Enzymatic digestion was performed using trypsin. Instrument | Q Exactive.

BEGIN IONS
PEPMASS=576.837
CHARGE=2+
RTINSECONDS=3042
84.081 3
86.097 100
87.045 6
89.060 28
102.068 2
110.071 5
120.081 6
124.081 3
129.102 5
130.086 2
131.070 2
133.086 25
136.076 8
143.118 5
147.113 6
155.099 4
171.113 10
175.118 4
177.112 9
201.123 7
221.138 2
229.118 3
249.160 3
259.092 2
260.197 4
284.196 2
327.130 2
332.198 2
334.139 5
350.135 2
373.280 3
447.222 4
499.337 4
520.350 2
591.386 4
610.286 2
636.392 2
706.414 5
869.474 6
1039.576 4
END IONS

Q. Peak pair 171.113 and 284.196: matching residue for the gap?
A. Taking the difference yields 113.083, in agreement with leucine or isoleucine (L/I), residue mass 113.084.

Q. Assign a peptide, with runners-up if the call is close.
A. IGLYDAFLIK
Probability: 99%

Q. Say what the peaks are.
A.
84.081	immonium K-NH3
86.097	immonium L/I
120.081	immonium F
129.102	y1-H2O
130.086	y1-NH3
136.076	immonium Y
143.118	a2
147.113	y1
171.113	b2
260.197	y2
284.196	b3
332.198	int. AFL
334.139	int. DAF
350.135	int. YDA
373.280	y3
447.222	int. DAFL
520.350	y4
591.386	y5
706.414	y6
869.474	y7
1039.576	y9

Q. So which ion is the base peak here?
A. At m/z 86.097 the ion is immonium L/I, which denotes the immonium ion of leucine or isoleucine.